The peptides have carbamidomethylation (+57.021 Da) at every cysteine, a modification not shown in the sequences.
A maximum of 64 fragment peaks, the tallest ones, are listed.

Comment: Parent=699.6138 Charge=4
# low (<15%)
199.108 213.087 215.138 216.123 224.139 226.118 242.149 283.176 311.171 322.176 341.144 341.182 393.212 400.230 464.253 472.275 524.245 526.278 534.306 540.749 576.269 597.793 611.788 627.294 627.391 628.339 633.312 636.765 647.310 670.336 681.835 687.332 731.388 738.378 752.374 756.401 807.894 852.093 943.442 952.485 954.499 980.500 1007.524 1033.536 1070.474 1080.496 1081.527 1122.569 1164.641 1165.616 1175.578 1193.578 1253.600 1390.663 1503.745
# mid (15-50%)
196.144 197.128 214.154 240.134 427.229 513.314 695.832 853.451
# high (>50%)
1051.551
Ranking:
1. QLPAAAPDKTEVTGDHIPTPQDLPQR | 90%
Mass error: +0.4 ppm | Matched intensity: 65% | Residues the ladder does not order: Q1-L2, P3-K9, T10-E11, V12-H16, P24-R26
Peaks accounted for:
int(PT)	199.108
int(PD)	213.087
a2	214.154
b2-H2O	224.139
int(PQ)	226.118
int(PAA)	240.134
b2	242.149
int(PAAA)	311.171
b3-NH3	322.176
int(PQD)	341.144
int(PDK)	341.182
b4-NH3	393.212
y3	400.230
y7^2	427.229
b5-NH3	464.253
y4	513.314
y9^2	526.278
b6-H2O	534.306
y5	628.339
int(PDKTEV)	670.336
y6	756.401
b16-NH3^2	807.894
y24^3	852.093
y7	853.451
y17^2	952.485
y8	954.499
y18-H2O^2	1007.524
y9-H2O	1033.536
y9	1051.551
b11	1122.569
y10	1164.641

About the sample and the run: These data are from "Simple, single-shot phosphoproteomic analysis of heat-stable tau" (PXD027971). The study's record names Macaca mulatta and Rattus norvegicus. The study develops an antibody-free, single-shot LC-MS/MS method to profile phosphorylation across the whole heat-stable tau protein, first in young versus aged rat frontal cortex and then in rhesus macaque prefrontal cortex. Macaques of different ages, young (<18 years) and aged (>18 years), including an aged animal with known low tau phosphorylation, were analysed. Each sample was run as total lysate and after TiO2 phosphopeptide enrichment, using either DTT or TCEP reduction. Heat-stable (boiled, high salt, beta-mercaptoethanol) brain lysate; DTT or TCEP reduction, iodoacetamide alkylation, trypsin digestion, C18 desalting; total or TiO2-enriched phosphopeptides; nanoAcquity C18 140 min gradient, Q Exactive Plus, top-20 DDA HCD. Recorded for this sample: material: dorsolateral prefrontal cortex; time: 15.5 years of age; age group: young; extract: heat-stable fraction, total lysate (unenriched). Digest: trypsin.